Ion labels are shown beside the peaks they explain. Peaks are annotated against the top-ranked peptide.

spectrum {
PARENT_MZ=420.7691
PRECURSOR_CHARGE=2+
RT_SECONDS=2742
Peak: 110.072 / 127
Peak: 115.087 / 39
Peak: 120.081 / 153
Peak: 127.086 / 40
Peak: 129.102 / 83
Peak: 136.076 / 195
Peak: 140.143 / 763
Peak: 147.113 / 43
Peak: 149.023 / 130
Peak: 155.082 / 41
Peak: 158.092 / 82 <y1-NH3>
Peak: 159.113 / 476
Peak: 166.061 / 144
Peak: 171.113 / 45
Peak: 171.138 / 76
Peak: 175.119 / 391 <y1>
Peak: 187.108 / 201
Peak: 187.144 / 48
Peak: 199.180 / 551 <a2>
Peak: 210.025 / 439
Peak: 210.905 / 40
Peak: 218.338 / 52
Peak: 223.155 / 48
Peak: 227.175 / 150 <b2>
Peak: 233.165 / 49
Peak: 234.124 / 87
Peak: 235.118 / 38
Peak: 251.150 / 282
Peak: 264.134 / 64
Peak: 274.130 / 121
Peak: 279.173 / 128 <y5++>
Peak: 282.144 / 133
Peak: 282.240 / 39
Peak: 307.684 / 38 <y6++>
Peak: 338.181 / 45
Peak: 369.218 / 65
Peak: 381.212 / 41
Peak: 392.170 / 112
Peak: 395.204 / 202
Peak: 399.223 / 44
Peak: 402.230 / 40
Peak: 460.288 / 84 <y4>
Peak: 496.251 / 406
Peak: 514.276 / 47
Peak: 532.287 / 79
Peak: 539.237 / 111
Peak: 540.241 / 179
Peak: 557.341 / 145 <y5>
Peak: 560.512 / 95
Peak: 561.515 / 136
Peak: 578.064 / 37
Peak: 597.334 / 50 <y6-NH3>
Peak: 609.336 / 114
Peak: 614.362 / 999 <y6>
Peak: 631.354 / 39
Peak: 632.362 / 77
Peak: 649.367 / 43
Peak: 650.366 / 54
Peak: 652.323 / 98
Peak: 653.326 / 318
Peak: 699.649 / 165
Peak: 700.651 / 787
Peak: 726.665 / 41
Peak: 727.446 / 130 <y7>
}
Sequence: LLGPSVVR, probability 99%
Modifications: none
Calculated monoisotopic mass: 839.5229 Da
Error: +0.9 ppm
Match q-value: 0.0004
Protein match: Histidine biosynthesis trifunctional protein (A0A0F7SME1)
Residues: 833-840
Protein's organism: Phaffia rhodozyma
Observed mass: 839.524 Da

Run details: Source species: Phaffia rhodozyma. Conditions of this sample: strain: CBS 6938; genotype: wild type; material: cells; time: 12 h culture; extract: K-ε-GG ubiquitin remnant peptide enrichment. Protease used: trypsin. Instrument used: Q Exactive HF-X. Fragmentation used: HCD.